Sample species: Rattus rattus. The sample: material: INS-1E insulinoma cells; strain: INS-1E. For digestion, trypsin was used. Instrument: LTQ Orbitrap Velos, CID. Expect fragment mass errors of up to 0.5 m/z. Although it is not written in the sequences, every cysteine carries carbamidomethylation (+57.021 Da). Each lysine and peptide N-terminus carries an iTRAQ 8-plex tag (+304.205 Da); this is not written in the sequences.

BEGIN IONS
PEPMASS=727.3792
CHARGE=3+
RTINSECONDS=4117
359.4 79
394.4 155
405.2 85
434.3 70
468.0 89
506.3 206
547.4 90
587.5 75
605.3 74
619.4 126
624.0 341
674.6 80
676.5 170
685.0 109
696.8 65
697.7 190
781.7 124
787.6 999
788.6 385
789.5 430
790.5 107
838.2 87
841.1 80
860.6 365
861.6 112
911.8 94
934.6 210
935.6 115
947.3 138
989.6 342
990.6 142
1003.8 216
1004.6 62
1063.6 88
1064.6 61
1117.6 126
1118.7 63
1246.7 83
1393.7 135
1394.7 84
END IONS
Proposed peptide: EIEIAEQEM[Oxidation]PALM[Oxidation]ALR
Estimated confidence: 99%
Mods: oxidation on M9 and oxidation on M13; Elemental formula: C86[13C]7H158N23[15N]O31S2; Monoisotopic mass: 2179.1171 Da; Precursor mass error: -0.6 ppm; Matched intensity: 92%; Bond coverage: 14 of 15; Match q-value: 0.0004; Source protein: Adenosylhomocysteinase-like 2 (Ahcyl2, A0A8I6ABA9); Residues: 238-253; Order taken from the database: P10-A11
Fragment matches:
m/z 359.4: y3
m/z 394.4: y7²⁺
m/z 434.3: b1
m/z 468.0: y8²⁺
m/z 506.3: y4
m/z 547.4: b2
m/z 587.5: y10-H2O²⁺
m/z 619.4: y5
m/z 624.0: b8²⁺
m/z 676.5: b3
m/z 697.7: b9²⁺
m/z 781.7: b11²⁺
m/z 787.6: y7
m/z 788.6: y7 M+1
m/z 789.5: b4
m/z 790.5: b4 M+1
m/z 838.2: b12²⁺
m/z 860.6: b5
m/z 861.6: b5 M+1
m/z 911.8: b13²⁺
m/z 934.6: y8
m/z 935.6: y8 M+1
m/z 947.3: b14²⁺
m/z 989.6: b6
m/z 990.6: b6 M+1
m/z 1003.8: b15²⁺
m/z 1063.6: y9
m/z 1064.6: y9 M+1
m/z 1117.6: b7
m/z 1118.7: b7 M+1
m/z 1246.7: b8
m/z 1393.7: b9
m/z 1394.7: b9 M+1